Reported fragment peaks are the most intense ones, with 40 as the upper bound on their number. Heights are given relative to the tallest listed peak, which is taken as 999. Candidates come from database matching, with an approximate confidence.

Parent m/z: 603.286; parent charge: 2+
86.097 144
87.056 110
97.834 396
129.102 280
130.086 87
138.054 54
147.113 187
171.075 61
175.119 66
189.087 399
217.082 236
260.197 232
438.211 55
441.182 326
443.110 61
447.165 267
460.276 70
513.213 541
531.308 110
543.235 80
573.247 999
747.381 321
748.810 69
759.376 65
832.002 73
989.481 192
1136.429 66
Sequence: SENQDTAAELK (99%)
Molecular formula: C48H80N14O22
Theoretical neutral mass: 1204.5572 Da
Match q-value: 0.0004
Stretches of unproven order: S1-E2, N3-Q4, D5-T6, A8-E9
Peak assignments: y1 147.113, y2 260.197, y4 460.276, y5 531.308, y7 747.381, y9 989.481, b2 217.082, y1-18 129.102, y1-17 130.086, a2 189.087, immonium L/I 86.097, immonium N 87.056

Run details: Derived from Flavobacterium johnsoniae. Digestion was done with trypsin. Data were collected on Q Exactive Plus. Fragment peaks have been charge-reduced to 1+ wherever their charge could be determined.